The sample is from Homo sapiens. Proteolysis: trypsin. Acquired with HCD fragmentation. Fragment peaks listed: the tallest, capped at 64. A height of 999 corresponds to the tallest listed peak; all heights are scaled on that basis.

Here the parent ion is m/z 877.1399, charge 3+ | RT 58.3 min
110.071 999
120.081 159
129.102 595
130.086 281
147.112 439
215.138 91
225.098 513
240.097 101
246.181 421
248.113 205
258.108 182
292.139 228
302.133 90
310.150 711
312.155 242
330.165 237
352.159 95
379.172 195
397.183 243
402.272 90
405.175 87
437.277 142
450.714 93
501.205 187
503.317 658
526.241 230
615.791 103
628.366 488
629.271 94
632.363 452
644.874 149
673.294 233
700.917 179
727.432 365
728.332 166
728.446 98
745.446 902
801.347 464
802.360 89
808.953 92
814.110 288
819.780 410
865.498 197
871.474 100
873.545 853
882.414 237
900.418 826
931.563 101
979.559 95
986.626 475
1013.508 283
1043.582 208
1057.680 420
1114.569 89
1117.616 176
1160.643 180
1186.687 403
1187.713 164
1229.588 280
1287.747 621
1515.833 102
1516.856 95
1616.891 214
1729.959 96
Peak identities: 147.112 is y1, 246.181 is y2, 402.272 is y4, 503.317 is y5, 632.363 is y6, 745.446 is y7, 873.545 is y8, 437.277 is y8²⁺, 986.626 is y9, 1057.680 is y10, 1186.687 is y11, 1287.747 is y12, 700.917 is y13²⁺, 1515.833 is y14, 1616.891 is y15, 808.953 is y15²⁺, 865.498 is y16²⁺, 1043.582 is y19²⁺, 1160.643 is y21²⁺, 819.780 is y22³⁺, 310.150 is b3, 397.183 is b4, 673.294 is b6, 801.347 is b7, 900.418 is b8, 450.714 is b8²⁺, 1013.508 is b9, 1114.569 is b10, 1229.588 is b11, 129.102 is y1-H2O, 130.086 is y1-NH3, 727.432 is y7-H2O, 292.139 is b3-H2O, 379.172 is b4-H2O, 526.241 is b5-H2O, 882.414 is b8-H2O, 871.474 is prec-NH3³⁺, 215.138 is int LT, 225.098 is int HS, 240.097 is int EQ-H2O, 258.108 is int EQ, 302.133 is int TEA, 312.155 is int LTD-H2O, 330.165 is int LTD, 405.175 is int FEQ, 501.205 is int HSFE, 110.071 is imm. H, 120.081 is imm. F
Peptide call: TAHSFEQVLTDITEAIKLETGVVK - 0.99
PTMs: none; Molecular formula: C117H193N29O39; Error: -1.2 ppm; Matched intensity: 86%; Residues the ladder does not order: T1-A2, G21-V22